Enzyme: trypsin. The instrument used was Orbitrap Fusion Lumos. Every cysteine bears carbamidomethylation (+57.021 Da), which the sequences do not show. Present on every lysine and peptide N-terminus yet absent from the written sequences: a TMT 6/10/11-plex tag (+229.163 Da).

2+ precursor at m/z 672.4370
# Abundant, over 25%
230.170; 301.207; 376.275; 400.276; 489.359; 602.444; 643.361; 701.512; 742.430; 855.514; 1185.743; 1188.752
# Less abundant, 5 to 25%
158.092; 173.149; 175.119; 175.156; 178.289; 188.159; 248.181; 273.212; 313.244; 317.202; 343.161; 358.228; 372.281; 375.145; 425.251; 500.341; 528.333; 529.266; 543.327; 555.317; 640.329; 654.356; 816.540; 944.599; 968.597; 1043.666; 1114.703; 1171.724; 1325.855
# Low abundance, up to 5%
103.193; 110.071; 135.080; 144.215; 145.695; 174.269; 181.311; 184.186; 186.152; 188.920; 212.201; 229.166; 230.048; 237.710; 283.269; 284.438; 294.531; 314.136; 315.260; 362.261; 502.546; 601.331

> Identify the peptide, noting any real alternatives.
{"AVQDVILK": "confident"}

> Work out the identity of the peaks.
230.170: cleaved tag, 273.212: a1+, 301.207: b1+, 343.161: VQD internal, 372.281: a2+, 376.275: y1+, 400.276: b2+, 489.359: y2+, 500.341: a3+, 528.333: b3+, 602.444: y3+, 643.361: b4+, 701.512: y4+, 742.430: b5+, 816.540: y5+, 855.514: b6+, 944.599: y6+, 968.597: b7+, 1043.666: y7+